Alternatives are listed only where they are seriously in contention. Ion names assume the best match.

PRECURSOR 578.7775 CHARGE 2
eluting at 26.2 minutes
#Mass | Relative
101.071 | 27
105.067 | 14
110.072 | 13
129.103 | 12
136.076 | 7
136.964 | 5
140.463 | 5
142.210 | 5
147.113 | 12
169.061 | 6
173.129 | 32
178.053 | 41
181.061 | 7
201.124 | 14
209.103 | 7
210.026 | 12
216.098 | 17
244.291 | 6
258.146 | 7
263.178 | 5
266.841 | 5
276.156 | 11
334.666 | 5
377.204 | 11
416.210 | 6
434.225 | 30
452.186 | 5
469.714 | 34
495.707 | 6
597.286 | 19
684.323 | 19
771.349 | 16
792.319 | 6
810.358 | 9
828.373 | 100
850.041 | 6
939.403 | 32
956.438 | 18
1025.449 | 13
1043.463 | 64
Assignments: 147.11 (y1 +K), 276.16 (y2 +E), 377.20 (y3 +T), 434.23 (y4 +G), 597.29 (y5 +Y), 684.32 (y6 +S), 771.35 (y7 +S), 828.37 (y8 +G), 956.44 (y9 +Q), 1043.46 (y10 +S), 201.12 (b2 +IS), 129.10 (y1-H2O), 258.15 (y2-H2O), 416.21 (y4-H2O), 810.36 (y8-H2O), 939.40 (y9-NH3), 469.71 (y9-H2O 2+), 1025.45 (y10-H2O), 173.13 (a2), 216.10 (SQ internal), 101.07 (imm. Q), 136.08 (imm. Y)
Rank 1: ISQGSSYGTEK, firm
Modifications: none
Elemental formula: C48H77N13O20
Monoisotopic mass: 1155.5408 Da
Mass error: -0.3 ppm
Share of listed intensity explained: 76%
Bond coverage: 10 of 10
Measured neutral mass: 1155.540 Da

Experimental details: Digested with trypsin. Recorded with HCD fragmentation (instrument: Q Exactive).